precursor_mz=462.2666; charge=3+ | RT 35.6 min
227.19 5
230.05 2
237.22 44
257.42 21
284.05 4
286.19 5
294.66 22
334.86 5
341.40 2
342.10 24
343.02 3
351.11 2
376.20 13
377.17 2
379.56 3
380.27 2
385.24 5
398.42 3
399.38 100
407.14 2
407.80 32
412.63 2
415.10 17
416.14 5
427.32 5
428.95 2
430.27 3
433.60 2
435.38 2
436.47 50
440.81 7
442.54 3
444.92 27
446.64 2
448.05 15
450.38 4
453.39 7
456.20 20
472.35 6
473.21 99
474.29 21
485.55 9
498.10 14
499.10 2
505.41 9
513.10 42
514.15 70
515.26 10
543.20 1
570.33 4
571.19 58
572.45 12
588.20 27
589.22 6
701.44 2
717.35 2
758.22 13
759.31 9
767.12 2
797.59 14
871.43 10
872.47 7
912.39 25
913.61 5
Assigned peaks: y(1) 376.20 | y(2) 473.21 | y(2)++ 237.22 | y(3) 588.20 | y(3)++ 294.66 | y(4) 717.35 | y(5)++ 407.80 | y(6) 871.43 | y(6)++ 436.47 | y(7)++ 485.55 | b(2) 415.10 | b(3) 514.15 | b(4) 571.19 | b(4)++ 286.19 | b(6)++ 399.38 | b(7) 912.39 | b(8)++ 505.41 | y(3)-H2O 570.33 | y(1) M+1 377.17 | b(2) M+1 416.14 | y(2) M+1 474.29 | b(3) M+1 515.26 | y(3) M+1 589.22 | y(6) M+1 872.47
Top candidate: [+229.1629]-GQVGPEDPK[+229.1629] (confidence 0.99)
Mods: a TMT 6/10/11-plex tag on the N-terminus and a TMT 6/10/11-plex tag on K9; Chemical formula: C55[13C]8H103N13[15N]2O19; Calculated monoisotopic mass: 1383.7764 Da; Mass error: +1.2 ppm; Explained intensity: 68%; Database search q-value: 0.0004; Source protein: Opioid growth factor receptor (Ogfr, Q99PG2); Protein's organism: Mus musculus; Measured neutral mass: 1383.778 Da

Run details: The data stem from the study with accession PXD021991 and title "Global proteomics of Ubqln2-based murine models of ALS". Species listed for the study: Homo sapiens and Mus musculus. Experimental condition: material: hippocampus; tmt channels: Ubqln2 knockout and wild type littermates mixed; method: TMT10-plex SPS-MS3, Orbitrap Fusion; fraction: 9. Proteins were digested with trypsin. Fragmentation type: CID. The fragment scans are low resolution (about ±0.5 m/z).